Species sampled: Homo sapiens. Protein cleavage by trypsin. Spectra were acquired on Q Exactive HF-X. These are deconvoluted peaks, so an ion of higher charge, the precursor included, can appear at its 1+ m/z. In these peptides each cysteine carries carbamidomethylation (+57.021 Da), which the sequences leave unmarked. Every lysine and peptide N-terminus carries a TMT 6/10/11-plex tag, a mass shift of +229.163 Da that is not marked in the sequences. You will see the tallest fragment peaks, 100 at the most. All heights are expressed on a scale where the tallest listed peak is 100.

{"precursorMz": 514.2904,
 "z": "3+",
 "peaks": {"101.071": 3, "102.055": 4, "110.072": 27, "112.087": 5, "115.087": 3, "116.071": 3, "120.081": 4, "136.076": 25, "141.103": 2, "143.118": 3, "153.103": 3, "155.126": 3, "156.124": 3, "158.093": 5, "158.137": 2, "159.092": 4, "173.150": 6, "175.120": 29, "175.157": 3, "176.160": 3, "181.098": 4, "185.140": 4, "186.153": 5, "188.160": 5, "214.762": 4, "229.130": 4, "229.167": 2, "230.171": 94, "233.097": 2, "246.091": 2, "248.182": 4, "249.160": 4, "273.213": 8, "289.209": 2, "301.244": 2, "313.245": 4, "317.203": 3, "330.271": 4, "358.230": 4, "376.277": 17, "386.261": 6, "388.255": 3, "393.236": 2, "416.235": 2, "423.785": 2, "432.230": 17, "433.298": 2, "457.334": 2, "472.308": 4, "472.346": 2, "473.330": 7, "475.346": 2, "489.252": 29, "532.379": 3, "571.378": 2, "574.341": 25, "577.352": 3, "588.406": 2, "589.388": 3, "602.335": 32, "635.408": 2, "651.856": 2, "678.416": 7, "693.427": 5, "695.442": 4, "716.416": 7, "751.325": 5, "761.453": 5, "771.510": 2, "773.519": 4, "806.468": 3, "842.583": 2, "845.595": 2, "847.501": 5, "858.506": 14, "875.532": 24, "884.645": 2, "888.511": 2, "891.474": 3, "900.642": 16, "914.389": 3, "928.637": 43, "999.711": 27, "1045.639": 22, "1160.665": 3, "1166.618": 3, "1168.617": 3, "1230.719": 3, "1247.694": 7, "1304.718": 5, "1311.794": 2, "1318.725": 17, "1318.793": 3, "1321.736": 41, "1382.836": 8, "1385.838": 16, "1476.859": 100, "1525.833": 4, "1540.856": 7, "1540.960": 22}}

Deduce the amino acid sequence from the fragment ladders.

Precursor at m/z 514.2904 and 3+, hence neutral mass 1539.849 Da.

y series, C-terminal residue first, counted from water plus a proton (19.018):
y1 175.120: +156.102 = R
y2 532.379: +357.259 = K(+229.16)
y3 695.442: +163.063 = Y
What remains between the final y ion and the whole peptide (MH+)? 845.41 = a stretch of undetermined residues

b series from the N-terminal end, starting value H+ (1.007):
b1 317.203: +316.196 = S with the terminal +229.16
b2 432.230: +115.027 = D
b3 489.252: +57.022 = G
b4 602.335: +113.083 = L/I

Joining the ladders at b 602.335 and y 695.442: 244.09 = perhaps D + E, or M(+15.99) + P (order unknown)

Together the steps give SDGL[gap 244.09]YKR, with each open stretch written as its mass. I and L are not distinguished.

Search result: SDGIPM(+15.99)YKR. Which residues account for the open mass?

- PM(+15.99): calculated 244.088, observed 244.09
Whole peptide: calculated 1539.848 Da, measured 1539.849.

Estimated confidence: confident
Marked peaks: cleaved tag (230.171); b4 (602.335); b3 (489.252); y1 (175.120); imm. Y (136.076); a4 (574.341); y5-CH4SO (875.532); y7-CH4SO (1045.639); b2 (432.230); y3-NH3 (678.416); p (1540.856); y1-NH3 (158.093); imm. R-NH3 (112.087); y3 (695.442); b1 (317.203); y2 (532.379); y8-CH4SO (1160.665); a1 (289.209)